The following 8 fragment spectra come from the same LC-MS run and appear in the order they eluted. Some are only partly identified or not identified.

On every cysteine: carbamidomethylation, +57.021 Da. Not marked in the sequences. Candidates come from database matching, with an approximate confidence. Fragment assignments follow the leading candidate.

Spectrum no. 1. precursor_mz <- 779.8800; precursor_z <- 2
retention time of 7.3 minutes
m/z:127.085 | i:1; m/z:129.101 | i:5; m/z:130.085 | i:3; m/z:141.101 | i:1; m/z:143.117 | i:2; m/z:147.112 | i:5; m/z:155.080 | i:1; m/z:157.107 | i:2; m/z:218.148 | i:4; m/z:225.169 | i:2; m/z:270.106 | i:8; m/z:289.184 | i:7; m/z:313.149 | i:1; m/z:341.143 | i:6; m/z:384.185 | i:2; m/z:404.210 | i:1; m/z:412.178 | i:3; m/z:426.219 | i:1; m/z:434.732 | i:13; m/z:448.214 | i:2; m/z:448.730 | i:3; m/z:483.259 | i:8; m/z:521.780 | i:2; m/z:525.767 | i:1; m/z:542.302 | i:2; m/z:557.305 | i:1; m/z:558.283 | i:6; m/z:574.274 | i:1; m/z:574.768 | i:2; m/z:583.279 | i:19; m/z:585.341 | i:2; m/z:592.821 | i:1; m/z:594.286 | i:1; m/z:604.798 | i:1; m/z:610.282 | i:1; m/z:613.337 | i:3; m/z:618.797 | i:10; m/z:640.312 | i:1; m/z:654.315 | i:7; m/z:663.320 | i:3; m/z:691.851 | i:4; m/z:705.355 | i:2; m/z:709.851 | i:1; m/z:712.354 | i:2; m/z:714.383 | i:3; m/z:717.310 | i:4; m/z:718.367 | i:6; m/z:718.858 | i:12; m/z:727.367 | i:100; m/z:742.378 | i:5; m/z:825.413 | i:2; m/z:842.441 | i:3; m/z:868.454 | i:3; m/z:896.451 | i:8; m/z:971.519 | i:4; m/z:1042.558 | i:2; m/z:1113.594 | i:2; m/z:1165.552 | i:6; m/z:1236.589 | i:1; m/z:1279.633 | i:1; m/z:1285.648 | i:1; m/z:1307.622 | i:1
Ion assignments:
mz,ion
157.107,y1-H2O
525.767,y10^2
594.286,y11^2
Potential peptides: {"ADALHGGM[+15.9949]TQGARTR as its M+1 isotope": 0.60, "something unlisted": 0.40}

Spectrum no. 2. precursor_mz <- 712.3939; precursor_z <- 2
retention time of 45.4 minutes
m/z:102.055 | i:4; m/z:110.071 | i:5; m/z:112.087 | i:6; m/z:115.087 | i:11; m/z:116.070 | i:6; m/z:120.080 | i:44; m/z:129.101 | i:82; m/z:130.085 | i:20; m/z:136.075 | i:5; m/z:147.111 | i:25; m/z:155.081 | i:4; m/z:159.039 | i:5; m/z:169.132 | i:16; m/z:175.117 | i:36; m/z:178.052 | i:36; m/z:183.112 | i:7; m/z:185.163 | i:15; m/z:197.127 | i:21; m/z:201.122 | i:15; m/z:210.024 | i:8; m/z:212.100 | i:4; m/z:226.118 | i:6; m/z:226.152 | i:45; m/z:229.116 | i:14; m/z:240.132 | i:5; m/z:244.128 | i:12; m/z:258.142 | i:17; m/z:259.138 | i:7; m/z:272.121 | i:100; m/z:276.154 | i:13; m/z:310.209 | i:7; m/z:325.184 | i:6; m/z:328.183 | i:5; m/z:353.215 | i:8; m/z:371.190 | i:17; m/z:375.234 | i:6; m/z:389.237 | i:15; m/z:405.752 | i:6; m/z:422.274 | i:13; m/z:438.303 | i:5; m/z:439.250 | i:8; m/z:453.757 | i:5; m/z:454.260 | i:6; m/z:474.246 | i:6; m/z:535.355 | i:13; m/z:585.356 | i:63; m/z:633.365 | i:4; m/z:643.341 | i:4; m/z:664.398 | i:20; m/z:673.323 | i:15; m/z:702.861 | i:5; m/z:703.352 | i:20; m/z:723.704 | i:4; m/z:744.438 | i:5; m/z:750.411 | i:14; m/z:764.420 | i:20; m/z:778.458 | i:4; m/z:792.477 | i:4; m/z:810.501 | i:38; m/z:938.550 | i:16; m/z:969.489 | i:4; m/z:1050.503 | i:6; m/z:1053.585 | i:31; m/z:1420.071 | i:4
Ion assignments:
mz,ion
102.055,immonium E
129.101,y1-H2O
130.085,y1-NH3
147.111,y1
159.039,b1
226.118,int GAP
244.128,a2
258.142,y2-H2O
272.121,b2
276.154,y2
310.209,int PVL
328.183,int LVD
371.190,b3
389.237,y3
405.752,y7^2
422.274,int PKPV
438.303,int KPVL
439.250,int PVLE
535.355,int PKPVL
585.356,y5
633.365,y12^2
664.398,int PKPVLE
810.501,y7
938.550,y9
1053.585,y10
Potential peptides: {"[+43.0058]-DLVDGAPKPVLEK": 0.85, "something unlisted": 0.15}
Mods: carbamylation on the N-terminus; Formula: C63H106N16O21; Calculated monoisotopic mass: 1422.7718 Da; Bond coverage: 9 of 12

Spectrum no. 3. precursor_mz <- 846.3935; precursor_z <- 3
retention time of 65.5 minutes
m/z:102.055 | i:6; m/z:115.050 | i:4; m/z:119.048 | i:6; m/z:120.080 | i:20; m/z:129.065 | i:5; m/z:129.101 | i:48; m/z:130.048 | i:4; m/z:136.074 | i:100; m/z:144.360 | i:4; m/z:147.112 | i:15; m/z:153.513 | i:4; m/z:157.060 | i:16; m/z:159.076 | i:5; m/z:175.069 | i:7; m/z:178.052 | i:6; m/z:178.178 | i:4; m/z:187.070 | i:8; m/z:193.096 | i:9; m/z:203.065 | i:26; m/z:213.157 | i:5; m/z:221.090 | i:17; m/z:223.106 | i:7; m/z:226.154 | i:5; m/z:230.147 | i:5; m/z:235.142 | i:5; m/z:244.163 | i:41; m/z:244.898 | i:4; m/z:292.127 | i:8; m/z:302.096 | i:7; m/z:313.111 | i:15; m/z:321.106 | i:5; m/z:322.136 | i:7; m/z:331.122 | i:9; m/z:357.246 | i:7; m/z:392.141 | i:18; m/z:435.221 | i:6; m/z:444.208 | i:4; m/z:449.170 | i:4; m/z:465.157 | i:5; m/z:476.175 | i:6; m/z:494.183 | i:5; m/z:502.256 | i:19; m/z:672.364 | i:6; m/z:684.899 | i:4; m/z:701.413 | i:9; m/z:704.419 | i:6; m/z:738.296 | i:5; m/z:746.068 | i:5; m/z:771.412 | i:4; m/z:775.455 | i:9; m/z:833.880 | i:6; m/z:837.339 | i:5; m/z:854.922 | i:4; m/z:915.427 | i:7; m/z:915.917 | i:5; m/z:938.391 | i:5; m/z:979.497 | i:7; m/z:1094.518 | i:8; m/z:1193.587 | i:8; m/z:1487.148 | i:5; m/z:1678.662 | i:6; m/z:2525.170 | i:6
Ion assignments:
mz,ion
102.055,immonium E
129.065,int AG
129.101,y1-H2O
136.074,immonium Y
147.112,y1
159.076,int DA-CO
175.069,a2
187.070,int DA
193.096,int GY-CO
203.065,b2
213.157,int VL
221.090,int GY
226.154,y2-H2O
230.147,int TK
244.163,y2
292.127,int AGY
302.096,int GED
313.111,b4-H2O
331.122,b4
357.246,y3
465.157,int YGED
476.175,b5-H2O
494.183,b5
701.413,y6
833.880,y15^2
915.427,y16^2
979.497,y8
1094.518,y9
1193.587,y10
Potential peptides: {"SDAGYVLYGEDATVDDYTKDLPK as its M+2 isotope": 0.99}
Mods: none; Formula: C112H167N25O42; Calculated monoisotopic mass: 2534.1700 Da; Bond coverage: 12 of 22

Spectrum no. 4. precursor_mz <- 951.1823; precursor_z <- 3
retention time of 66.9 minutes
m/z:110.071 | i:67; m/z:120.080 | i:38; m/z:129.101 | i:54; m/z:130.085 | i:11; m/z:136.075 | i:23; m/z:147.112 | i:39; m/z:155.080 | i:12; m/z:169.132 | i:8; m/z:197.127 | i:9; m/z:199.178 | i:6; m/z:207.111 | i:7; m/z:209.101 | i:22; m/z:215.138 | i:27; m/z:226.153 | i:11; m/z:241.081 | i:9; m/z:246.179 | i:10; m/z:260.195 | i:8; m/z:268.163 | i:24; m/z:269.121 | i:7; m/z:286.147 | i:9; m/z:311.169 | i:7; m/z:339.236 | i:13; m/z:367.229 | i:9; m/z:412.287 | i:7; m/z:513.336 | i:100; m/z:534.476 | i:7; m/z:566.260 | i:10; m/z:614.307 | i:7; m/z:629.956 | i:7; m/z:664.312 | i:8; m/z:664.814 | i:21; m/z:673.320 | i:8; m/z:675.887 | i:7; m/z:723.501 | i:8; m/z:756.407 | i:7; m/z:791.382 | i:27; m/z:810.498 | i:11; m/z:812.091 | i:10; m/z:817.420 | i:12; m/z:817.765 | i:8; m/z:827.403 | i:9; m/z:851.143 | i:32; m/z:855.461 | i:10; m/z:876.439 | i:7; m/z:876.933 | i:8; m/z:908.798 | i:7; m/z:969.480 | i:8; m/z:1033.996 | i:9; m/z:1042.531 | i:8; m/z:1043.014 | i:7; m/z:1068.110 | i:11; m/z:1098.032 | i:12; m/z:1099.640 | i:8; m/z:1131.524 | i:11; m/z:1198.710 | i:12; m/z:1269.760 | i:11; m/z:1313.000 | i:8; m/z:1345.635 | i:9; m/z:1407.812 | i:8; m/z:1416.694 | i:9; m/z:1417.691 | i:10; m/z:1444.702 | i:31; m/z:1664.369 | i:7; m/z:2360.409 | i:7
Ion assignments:
mz,ion
110.071,immonium H
129.101,y1-H2O
130.085,y1-NH3
147.112,y1
260.195,y2
412.287,int KGLL
566.260,b10^2
664.312,b12-H2O^2
664.814,b12-NH3^2
673.320,b12^2
791.382,b14^2
876.439,b16^2
876.933,b16^2 M+1
969.480,b18^2
1033.996,b19^2
1098.032,b20^2
1131.524,b10
1198.710,y11
1269.760,y12
1345.635,b12
1444.702,b13
Potential peptides: {"MGNERVTTQNLTVHAVDAEKGLLLIK as its M+1 isotope": 0.90}
Mods: none; Formula: C123H212N36O39S; Calculated monoisotopic mass: 2849.5433 Da; Bond coverage: 11 of 25

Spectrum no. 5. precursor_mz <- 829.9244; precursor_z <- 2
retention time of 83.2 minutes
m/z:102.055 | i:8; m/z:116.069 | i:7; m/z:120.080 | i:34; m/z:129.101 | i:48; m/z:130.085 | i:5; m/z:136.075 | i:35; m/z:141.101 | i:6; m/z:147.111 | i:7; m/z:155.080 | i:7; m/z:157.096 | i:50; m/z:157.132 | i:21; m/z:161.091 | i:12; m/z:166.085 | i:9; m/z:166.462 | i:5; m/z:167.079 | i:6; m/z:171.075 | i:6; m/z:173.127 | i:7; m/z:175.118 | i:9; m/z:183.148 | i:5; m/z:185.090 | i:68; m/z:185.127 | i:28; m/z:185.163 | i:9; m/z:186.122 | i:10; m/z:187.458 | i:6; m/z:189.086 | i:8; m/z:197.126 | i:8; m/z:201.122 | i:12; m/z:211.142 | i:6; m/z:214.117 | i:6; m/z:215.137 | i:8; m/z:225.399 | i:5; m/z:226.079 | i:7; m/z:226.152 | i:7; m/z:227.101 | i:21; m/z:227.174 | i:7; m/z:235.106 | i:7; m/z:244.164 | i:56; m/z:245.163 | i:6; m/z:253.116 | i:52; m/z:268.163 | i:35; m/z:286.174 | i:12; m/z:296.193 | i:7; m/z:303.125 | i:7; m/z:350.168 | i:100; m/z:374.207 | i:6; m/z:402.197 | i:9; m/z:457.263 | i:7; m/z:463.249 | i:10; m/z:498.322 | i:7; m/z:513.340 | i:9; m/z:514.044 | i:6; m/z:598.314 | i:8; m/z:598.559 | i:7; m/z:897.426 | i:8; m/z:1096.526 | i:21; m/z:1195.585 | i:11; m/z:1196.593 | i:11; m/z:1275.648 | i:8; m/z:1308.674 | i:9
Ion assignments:
mz,ion
102.055,immonium E
120.080,immonium F
136.075,immonium Y
166.085,y1
235.106,y2-H2O
253.116,y2
350.168,y3
463.249,y4
897.426,b7
1096.526,b10
1195.585,b11
1196.593,b11 M+1
1308.674,b12
Potential peptides: {"KFIEDTYAGAVLPSF as its M+1 isotope": 0.90}
Mods: none; Formula: C79H116N16O23; Calculated monoisotopic mass: 1656.8399 Da; Bond coverage: 6 of 14

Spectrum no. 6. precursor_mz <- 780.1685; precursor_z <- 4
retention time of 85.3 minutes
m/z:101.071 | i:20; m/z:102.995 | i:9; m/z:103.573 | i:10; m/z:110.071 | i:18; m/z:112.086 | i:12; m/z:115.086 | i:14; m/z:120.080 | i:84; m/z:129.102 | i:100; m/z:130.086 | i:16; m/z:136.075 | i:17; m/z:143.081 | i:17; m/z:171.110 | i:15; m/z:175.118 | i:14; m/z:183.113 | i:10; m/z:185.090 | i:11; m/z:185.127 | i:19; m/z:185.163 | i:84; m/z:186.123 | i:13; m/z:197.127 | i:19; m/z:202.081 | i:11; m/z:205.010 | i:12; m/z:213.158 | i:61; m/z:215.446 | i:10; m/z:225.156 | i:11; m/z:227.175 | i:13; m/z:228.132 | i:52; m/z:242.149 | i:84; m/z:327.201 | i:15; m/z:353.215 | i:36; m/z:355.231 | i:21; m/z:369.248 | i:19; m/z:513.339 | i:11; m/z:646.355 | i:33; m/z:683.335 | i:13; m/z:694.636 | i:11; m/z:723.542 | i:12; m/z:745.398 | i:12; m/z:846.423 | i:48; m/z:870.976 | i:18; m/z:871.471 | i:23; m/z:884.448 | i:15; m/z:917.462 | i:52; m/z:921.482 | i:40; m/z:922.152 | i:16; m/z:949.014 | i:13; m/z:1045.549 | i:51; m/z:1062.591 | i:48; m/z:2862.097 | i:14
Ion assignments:
mz,ion
101.071,immonium Q
112.086,immonium R-NH3
115.086,a2
120.080,immonium F
143.081,b2
175.118,y1
242.149,b3
355.231,b4
646.355,y5
846.423,y7
917.462,y8
921.482,y26^3
1045.549,y9
Potential peptides: {"AAVLLLTSDRGLAGAFNSNSIKAAEQLTER as its M+1 isotope": 0.80, "something unlisted": 0.20}

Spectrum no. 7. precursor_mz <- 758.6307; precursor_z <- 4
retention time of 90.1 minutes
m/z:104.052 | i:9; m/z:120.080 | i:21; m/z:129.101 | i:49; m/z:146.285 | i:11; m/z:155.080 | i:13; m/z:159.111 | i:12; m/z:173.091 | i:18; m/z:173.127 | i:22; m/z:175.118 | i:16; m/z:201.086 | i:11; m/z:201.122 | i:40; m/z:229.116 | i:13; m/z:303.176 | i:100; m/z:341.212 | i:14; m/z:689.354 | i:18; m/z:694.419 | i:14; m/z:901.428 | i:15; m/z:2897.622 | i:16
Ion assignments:
mz,ion
104.052,immonium M
120.080,immonium F
173.091,a2
175.118,y1
201.086,b2
201.122,int ID-CO
229.116,int ID
303.176,y2
689.354,y6
901.428,y8
Potential peptides: {"EAIDSVLDLEKMGLPFNRTPDGTIDQR as its M+1 isotope": 0.55, "something unlisted": 0.45}

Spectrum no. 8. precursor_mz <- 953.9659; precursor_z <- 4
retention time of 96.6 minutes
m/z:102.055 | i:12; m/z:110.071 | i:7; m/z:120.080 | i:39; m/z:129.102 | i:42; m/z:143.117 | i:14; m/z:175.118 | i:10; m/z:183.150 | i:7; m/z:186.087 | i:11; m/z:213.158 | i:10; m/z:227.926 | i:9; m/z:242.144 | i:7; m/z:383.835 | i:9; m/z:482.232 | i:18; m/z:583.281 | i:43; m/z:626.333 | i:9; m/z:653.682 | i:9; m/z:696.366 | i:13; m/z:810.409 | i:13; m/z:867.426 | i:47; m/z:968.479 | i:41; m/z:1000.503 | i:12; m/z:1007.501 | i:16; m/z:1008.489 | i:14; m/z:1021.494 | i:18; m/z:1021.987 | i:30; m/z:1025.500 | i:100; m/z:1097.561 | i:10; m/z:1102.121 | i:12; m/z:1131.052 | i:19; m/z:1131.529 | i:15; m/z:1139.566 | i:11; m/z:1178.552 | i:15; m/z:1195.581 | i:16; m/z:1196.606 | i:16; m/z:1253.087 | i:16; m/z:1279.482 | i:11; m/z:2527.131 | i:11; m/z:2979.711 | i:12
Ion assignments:
mz,ion
102.055,immonium E
110.071,immonium H
120.080,immonium F
175.118,y1
186.087,int AN
482.232,y4
583.281,y5
696.366,y6
810.409,y7
867.426,y8
968.479,y9
1021.494,b19^2
1021.987,b19^2 M+1
1025.500,y10
1139.566,b33^3
1178.552,b22-H2O^2
Potential peptides: {"LKGVETEEGYTGVAHPLMEFANELGLGTGNITSYGR as its M+2 isotope": 0.70, "LKGVETEEGYTGVAHPLMEFAN[+0.9840]ELGLGTGNITSYGR as its M+1 isotope": 0.20, "something unlisted": 0.10}

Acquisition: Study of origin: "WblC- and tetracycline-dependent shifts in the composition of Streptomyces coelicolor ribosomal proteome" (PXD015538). The sample is from Streptomyces coelicolor A3(2). The study tests whether the antibiotic-responsive transcription factor WblC (WhiB7) changes the protein composition of ribosomes during tetracycline stress in Streptomyces coelicolor. 70S ribosome fractions from untreated wild type, tetracycline-treated wild type and tetracycline-treated ΔwblC cells were compared by label-free quantitative proteomics. Experimental condition: strain: A3(2); material: 70S ribosome fraction; genotype: wild type; treatment: untreated. For digestion, trypsin was used. Precursors were fragmented using HCD; instrument: Q Exactive.